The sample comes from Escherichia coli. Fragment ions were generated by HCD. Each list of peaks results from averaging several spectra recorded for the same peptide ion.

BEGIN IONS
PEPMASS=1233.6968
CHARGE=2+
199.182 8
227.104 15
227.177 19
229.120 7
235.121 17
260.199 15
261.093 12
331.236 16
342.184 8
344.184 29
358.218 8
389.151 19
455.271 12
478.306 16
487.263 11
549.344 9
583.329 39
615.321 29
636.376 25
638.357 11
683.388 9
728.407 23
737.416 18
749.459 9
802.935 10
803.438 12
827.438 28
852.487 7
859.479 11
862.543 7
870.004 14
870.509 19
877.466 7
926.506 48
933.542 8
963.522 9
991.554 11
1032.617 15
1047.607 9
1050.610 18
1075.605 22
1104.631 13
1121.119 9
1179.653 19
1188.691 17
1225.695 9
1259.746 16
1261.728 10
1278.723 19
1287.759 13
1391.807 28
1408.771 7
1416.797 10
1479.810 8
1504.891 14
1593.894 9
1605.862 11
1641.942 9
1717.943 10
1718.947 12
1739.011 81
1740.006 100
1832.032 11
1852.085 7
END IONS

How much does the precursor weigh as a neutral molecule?
2465.379 Da, from (m/z − 1.00728) × 2.

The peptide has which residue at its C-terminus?
It is lysine (K).

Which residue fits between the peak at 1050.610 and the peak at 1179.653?
Observed difference: 129.043. Matching residue: glutamate (E). Residue mass: 129.043.

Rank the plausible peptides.
LLMEQLPHLLVEGMLISAFALK - 0.99

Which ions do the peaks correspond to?
199.182,a2
227.177,b2
229.120,int VE
235.121,int PH
260.199,y2
261.093,int ME
331.236,y3
358.218,b3
389.151,int MEQ
478.306,y4
487.263,b4
549.344,y5
615.321,b5
636.376,y6
728.407,b6
737.416,b13^2
749.459,y7
802.935,b14^2
803.438,b14^2 isotope
859.479,b15^2
862.543,y8
870.004,y16^2
870.509,y16^2 isotope
1047.607,a9
1050.610,y10
1075.605,b9
1179.653,y11
1188.691,b10
1259.746,a11
1278.723,y12
1287.759,b11
1391.807,y13
1416.797,b12
1504.891,y14
1641.942,y15
1717.943,b15
1718.947,b15 isotope
1739.011,y16
1740.006,y16 isotope
1852.085,y17

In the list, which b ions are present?
b2, b3, b4, b5, b6, b9, b10, b11, b12, b13, b14 and b15.